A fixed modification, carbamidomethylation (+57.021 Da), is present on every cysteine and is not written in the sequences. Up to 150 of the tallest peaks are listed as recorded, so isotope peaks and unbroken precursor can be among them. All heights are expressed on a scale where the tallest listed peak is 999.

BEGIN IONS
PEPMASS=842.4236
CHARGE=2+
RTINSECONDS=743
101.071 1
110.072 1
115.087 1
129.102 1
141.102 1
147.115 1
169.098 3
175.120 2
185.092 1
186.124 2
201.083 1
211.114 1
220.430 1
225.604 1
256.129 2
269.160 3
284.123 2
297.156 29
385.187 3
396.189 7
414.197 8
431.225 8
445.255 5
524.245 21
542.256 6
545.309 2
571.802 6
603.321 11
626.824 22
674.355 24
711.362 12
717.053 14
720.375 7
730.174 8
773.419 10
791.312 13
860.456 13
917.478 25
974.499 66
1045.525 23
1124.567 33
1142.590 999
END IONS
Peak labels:
ion	m/z
Q immonium	101.071
internal PA-28	141.102
internal PA	169.098
y1	175.120
internal SP	185.092
internal SPA	256.129
internal PAQ	297.156
b5-18	396.189
b5	414.197
y5	445.255
b6-18	524.245
b6	542.256
y14(2+)	571.802
y7	603.321
y15-18(2+)	626.824
y8	674.355
y17-17(2+)	711.362
y9	773.419
y10	860.456
y11	917.478
y12	974.499
y14	1142.590
Interpretation: TGSPAQPAGGSVAASAGAAR
Confidence in the match: fairly confident
Not ruled out: none in contention
Elemental formula: C68H114N24O26
Precursor mass error: -0.6 ppm
Share of listed intensity explained: 91%
Cleavages seen: 10 of 19
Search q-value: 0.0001
Protein: MI domain-containing protein (CHLRE_17g696250v5, A0A2K3CNL9)
Position in protein: 1506-1525
Residues whose order the peaks leave open: T1-A5, P7-A8, A14-S15, A16-A19

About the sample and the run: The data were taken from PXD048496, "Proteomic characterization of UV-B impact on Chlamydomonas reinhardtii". The sample was sourced from Chlamydomonas reinhardtii. Cells disrupted with glass beads; membrane-enriched pellet solubilized in SDS/Laemmli, stacked in NuPAGE gel, in-gel trypsin digestion; nanoLC-MS/MS on a C18 column with 120-min gradient, Q Exactive HF, label-free. Cleavage enzyme: trypsin. Source instrument: Q Exactive HF.